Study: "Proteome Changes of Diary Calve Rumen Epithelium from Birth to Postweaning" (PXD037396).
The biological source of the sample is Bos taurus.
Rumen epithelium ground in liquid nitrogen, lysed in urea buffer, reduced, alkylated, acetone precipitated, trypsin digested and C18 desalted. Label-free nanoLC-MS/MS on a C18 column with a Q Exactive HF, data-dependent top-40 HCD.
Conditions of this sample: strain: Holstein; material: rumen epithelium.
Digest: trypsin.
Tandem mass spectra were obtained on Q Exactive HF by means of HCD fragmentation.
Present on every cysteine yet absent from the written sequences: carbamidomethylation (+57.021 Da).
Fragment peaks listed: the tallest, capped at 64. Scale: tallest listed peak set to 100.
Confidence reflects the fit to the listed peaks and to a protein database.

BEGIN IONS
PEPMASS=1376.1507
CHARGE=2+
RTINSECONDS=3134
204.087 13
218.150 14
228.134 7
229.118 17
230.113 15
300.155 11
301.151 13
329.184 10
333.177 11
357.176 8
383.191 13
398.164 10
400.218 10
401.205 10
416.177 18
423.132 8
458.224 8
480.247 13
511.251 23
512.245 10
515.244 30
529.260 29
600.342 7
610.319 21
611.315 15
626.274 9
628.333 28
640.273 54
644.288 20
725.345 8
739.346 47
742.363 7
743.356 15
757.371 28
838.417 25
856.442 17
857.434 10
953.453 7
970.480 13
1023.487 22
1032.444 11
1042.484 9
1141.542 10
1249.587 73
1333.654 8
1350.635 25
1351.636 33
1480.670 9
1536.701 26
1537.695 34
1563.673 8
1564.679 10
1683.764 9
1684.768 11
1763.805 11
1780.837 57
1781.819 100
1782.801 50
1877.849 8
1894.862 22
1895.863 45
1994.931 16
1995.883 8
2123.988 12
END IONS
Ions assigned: y2 at 218.15; internal QV at 228.13; b2 at 229.12; internal TQ at 230.11; b3 at 300.16; internal ATQ at 301.15; internal TQV at 329.18; y3 at 333.18; internal QVE at 357.18; b4-H2O at 383.19; internal ATQV at 400.22; b4 at 401.21; internal DATQ at 416.18; internal CFD at 423.13; internal TQVE at 458.22; y4 at 480.25; b5-H2O at 511.25; b5 at 529.26; b6-H2O at 610.32; b6 at 628.33; y5 at 640.27; y6 at 739.35; b7 at 757.37; y7 at 838.42; b8 at 856.44; b9-NH3 at 953.45; b9 at 970.48; y9 at 1023.49; y11 at 1249.59; y12 at 1350.64; y12 M+1 at 1351.64; y14 at 1536.70; y14 M+1 at 1537.70; y15 at 1683.76; y15 M+1 at 1684.77; y16-NH3 at 1763.81; y16 at 1780.84; y17-NH3 at 1877.85; y17 at 1894.86; b18-NH3 at 1895.86; b19-NH3 at 1994.93
Sequences that fit:
1) IDATQVEVNPFGETPEGQVVCFDAK selected as M+1, moderate, 80%
Measured neutral mass: 2750.287 Da (M+1 peak)